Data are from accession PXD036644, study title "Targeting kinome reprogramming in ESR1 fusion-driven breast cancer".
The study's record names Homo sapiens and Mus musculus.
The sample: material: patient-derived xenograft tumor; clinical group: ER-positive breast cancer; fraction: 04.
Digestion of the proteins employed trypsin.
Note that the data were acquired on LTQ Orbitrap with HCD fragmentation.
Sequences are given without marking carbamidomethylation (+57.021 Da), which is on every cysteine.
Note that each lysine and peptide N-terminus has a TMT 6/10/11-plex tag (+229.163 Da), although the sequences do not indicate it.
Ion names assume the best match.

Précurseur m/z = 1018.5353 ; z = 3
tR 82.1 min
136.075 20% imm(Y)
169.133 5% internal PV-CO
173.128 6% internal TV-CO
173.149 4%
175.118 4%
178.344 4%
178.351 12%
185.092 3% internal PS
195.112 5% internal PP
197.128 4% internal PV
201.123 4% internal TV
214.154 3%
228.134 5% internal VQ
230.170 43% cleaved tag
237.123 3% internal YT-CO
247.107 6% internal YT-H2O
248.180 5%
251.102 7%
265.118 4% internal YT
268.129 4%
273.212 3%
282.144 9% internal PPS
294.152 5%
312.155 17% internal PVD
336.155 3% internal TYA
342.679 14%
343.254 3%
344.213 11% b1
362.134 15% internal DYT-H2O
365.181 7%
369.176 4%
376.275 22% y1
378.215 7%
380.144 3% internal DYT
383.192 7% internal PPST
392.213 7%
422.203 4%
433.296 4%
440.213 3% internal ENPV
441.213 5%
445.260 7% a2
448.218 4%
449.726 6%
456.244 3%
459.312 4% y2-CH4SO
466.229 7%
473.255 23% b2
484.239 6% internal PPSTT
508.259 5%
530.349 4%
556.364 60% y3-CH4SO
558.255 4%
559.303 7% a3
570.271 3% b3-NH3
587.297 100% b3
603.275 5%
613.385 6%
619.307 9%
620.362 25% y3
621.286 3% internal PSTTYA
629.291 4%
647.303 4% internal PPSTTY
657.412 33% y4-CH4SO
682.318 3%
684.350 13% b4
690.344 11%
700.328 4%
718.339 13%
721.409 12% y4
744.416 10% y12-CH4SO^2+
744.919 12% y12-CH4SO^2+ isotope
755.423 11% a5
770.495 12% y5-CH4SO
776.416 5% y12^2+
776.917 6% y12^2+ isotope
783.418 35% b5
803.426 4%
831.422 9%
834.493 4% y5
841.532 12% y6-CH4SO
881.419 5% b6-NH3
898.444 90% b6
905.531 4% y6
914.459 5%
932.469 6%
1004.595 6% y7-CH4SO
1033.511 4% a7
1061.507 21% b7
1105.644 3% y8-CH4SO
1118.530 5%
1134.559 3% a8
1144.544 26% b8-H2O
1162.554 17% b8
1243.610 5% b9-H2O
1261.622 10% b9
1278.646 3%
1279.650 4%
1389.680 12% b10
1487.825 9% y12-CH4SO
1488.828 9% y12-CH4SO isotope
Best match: NENPVDYTVQIPPSTTYAITPM(+15.99)K - firm
Mods: oxidation on M22
Calculated mass: 3052.5833 Da
Precursor neutral mass: 3052.584 Da
Order taken from the database: P12-Y17, P21-M22